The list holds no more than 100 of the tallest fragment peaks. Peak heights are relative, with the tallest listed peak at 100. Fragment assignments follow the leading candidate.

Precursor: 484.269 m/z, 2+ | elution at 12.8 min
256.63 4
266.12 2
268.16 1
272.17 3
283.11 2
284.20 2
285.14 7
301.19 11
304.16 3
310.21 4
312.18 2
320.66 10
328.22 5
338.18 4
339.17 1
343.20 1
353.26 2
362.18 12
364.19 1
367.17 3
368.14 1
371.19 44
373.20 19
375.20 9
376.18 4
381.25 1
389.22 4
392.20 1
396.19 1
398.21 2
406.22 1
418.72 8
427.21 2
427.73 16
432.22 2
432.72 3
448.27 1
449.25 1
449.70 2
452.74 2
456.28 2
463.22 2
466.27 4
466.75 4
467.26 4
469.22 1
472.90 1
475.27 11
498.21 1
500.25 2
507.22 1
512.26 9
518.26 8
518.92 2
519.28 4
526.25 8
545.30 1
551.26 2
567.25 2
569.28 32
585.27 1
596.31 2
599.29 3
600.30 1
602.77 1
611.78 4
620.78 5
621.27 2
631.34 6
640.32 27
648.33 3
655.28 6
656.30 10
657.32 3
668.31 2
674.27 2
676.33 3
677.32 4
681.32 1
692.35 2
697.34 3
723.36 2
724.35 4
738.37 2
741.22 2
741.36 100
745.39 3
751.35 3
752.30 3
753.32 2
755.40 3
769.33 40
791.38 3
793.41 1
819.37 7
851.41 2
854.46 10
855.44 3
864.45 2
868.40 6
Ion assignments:
304.16,y2
375.20,y3
512.26,y4
256.63,y4^2
569.28,y5
285.14,y5^2
640.32,y6
320.66,y6^2
741.36,y7
371.19,y7^2
854.46,y8
427.73,y8^2
328.22,b3
456.28,b5
723.36,y7-H2O
362.18,y7-H2O^2
418.72,y8-H2O^2
310.21,b3-H2O
381.25,b4-H2O
475.27,prec-H2O^2
266.12,internal AGH
343.20,internal LTAG
367.17,internal TAGH
Peptide: LLTAGHAER
Probability correct: 99%
Share of listed intensity explained: 54%; Bonds covered: 7 of 8; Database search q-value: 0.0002; Protein's organism: Myxococcus xanthus; Peptide ends: one end was not made by the enzyme; Stretches of unproven order: E8-R9

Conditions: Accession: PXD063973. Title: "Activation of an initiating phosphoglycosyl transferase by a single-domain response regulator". The sample was taken from Myxococcus xanthus DK 1622. Sample conditions: strain: DK1622 background; material: cells. enzyme=trypsin. Precursors were fragmented using HCD; instrument: Orbitrap Exploris 480.